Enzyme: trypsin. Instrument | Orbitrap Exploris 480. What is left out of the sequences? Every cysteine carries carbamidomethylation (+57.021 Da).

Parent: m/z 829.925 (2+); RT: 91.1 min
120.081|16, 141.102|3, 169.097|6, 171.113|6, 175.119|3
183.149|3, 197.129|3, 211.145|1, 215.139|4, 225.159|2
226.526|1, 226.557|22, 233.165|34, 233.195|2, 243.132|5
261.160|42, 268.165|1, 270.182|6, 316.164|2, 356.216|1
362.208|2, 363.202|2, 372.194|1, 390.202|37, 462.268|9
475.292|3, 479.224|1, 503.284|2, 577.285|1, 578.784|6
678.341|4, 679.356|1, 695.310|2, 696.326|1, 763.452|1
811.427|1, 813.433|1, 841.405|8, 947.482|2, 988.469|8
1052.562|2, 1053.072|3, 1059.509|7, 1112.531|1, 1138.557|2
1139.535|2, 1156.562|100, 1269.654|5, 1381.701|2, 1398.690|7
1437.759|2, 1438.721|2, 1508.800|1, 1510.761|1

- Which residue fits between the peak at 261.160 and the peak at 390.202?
  It works out to 129.042, which fits glutamate (E) (residue mass 129.043).

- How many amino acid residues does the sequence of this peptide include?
  Residues: 14.

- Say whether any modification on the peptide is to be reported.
  Nope.

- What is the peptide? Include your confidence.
  FLEIPAFYTDVSTR [very high]

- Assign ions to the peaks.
  1156.56 is y(10), 261.16 is b(2), 390.20 is b(3), 233.17 is a(2), 120.08 is immonium F, 462.27 is y(4), 988.47 is y(8), 841.41 is y(7), 1398.69 is y(12), 1059.51 is y(9), 169.10 is internal PA, 578.78 is y(10) 2+, 1269.65 is y(11), 243.13 is internal LE, 678.34 is y(6), 215.14 is internal LE-CO, 141.10 is internal PA-CO, 183.15 is internal IP-CO, 175.12 is y(1), 475.29 is a(4), 1138.56 is y(10)-H2O, 316.16 is internal PAF, 362.21 is a(3), 503.28 is b(4), 363.20 is y(3), 1139.54 is y(10)-NH3, 211.15 is internal IP, 372.19 is b(3)-H2O, 356.22 is internal LEI

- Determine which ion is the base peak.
  m/z: 1156.562 | Ion: y(10) | Description: the last 10 residues (PAFYTDVSTR), charge 1+